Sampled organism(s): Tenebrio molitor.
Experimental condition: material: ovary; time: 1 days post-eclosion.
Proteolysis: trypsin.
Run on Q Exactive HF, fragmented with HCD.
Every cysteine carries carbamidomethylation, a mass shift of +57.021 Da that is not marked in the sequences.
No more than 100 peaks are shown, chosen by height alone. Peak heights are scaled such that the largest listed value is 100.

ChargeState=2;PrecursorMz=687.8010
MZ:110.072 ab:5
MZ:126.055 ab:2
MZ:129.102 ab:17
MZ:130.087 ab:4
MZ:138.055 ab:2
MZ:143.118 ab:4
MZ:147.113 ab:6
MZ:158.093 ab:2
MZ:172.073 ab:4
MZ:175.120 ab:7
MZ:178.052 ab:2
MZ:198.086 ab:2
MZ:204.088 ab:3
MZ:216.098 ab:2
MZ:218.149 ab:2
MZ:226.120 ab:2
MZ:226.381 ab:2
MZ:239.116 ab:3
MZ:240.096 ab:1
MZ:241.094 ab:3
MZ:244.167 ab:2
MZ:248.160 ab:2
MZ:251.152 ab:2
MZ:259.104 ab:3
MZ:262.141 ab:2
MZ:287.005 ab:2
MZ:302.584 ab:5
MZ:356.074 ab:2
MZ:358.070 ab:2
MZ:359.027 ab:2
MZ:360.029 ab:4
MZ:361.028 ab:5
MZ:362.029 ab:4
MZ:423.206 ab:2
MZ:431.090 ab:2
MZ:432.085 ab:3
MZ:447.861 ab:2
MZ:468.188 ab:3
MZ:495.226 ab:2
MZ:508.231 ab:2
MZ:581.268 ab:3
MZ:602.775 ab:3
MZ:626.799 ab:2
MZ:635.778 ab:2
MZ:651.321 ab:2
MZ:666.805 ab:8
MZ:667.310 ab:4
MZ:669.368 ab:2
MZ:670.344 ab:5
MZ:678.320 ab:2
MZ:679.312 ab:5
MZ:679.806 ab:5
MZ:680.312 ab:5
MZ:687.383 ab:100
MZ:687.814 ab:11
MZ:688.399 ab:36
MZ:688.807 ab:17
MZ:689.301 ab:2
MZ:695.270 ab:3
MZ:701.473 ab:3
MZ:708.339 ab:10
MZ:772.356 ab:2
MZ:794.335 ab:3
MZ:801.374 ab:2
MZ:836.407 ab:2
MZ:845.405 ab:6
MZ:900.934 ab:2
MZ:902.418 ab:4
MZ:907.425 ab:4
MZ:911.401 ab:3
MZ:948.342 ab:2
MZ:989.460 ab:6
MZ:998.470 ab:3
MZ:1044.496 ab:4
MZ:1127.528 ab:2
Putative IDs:
* NDTHLVSCADDK: 99%
Molecular formula: C54H87N17O23S
Theoretical neutral mass: 1373.5881 Da
Share of listed intensity explained: 14%
Backbone bonds with an ion: 6 of 11
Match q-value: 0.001
Protein: Mannosyl-glycoprotein endo-beta-N-acetylglucosaminidase (GEV33_011274, A0A8J6HBY1)
Observed mass: 1373.587 Da
Order taken from the database: N1-T3, S7-D10
Peak annotations: 147.113 = y1, 262.141 = y2, 695.270 = y6, 794.335 = y7, 907.425 = y8, 1044.496 = y9, 468.188 = b4, 581.268 = b5, 129.102 = y1-H2O, 130.087 = y1-NH3, 1127.528 = y10-H2O, 110.072 = H immonium